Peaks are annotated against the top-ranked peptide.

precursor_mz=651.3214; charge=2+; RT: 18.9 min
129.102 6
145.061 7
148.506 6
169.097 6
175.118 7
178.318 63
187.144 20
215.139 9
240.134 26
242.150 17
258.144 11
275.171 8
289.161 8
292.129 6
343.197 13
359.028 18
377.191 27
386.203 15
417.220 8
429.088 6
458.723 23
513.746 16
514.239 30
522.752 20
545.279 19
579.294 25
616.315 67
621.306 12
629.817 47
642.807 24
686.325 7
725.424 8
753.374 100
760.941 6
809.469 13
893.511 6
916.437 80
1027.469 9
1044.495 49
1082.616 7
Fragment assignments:
b(1): 145.061
y(1): 175.118
b(2)-H2O: 240.134
int(IQ): 242.150
b(2): 258.144
y(2): 289.161
int(QY): 292.129
y(6)^2+: 377.191
b(3): 386.203
y(3): 417.220
y(7)^2+: 458.723
y(8)-NH3^2+: 514.239
y(8)^2+: 522.752
y(4): 545.279
y(9)^2+: 579.294
y(5): 616.315
prec-NH3^2+: 642.807
b(5): 686.325
y(6): 753.374
y(7): 916.437
y(8)-NH3: 1027.469
y(8): 1044.495
Shortlist:
1. [Carbamyl]-TIQYHAQQNR - good
Mods: carbamylation on the N-terminus | Chemical formula: C54H84N20O18 | Precursor mass error: +0.8 ppm | Cleavages seen: 9 of 9 | Precursor neutral mass: 1300.628 Da

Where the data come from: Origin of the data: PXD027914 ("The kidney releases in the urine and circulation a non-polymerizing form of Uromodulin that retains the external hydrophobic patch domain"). Conditions of this sample: organism: Homo sapiens; method: Orbitrap Fusion Lumos, trypsin digest, EThcD. Cleaved with trypsin. MS2 fragmentation method: HCD.